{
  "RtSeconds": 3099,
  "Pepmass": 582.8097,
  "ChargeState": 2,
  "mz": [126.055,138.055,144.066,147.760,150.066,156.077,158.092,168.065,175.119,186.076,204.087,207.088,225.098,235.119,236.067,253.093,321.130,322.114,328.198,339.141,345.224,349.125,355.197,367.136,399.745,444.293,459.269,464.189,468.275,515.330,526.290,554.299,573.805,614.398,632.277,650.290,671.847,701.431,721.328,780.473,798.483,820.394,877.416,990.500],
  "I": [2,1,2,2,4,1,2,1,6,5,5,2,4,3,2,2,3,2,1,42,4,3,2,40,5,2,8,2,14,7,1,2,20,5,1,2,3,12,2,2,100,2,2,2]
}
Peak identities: 158.09 -> y_1-NH3+, 175.12 -> y_1+, 225.10 -> int DH-CO, 235.12 -> int HP, 253.09 -> int DH, 328.20 -> y_3-NH3+, 339.14 -> a_4+, 345.22 -> y_3+, 349.13 -> b_4-H2O+, 355.20 -> int PSVA, 367.14 -> b_4+, 399.75 -> y_8++, 444.29 -> y_4+, 459.27 -> y_9-H2O++, 464.19 -> b_5+, 468.28 -> y_9++, 515.33 -> y_5+, 554.30 -> y_11++, 573.81 -> prec-H2O++, 614.40 -> y_6+, 632.28 -> b_7-H2O+, 650.29 -> b_7+, 701.43 -> y_7+, 721.33 -> b_8+, 780.47 -> y_8-H2O+, 798.48 -> y_8+, 820.39 -> b_9+, 877.42 -> b_10+, 990.50 -> b_11+
Candidates, best first:
1. GGDHPSVAVGIR, 99%
Modified residues: none
Explained intensity: 89%
Bond coverage: 10 of 11
From protein: Alpha-1,6-mannosyl-glycoprotein 2-beta-N-acetylglucosaminyltransferase (MGAT2, Q10469)
Organism: Homo sapiens
Order not shown by the fragments: G2-D3

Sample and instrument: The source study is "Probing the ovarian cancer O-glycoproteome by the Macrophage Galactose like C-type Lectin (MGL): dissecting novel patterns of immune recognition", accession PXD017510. The biological source of the sample is Homo sapiens. Experimental condition: strain: SKOV-3; material: total cell lysate; genotype: COSMC knockout (SimpleCell); medium: McCoy's 5a with 10% fetal calf serum; health: ovarian cancer; extract: VVA lectin weak affinity chromatography Tn-glycopeptide enrichment. The digesting enzyme was trypsin. Spectra from Orbitrap Fusion, fragmentation method HCD.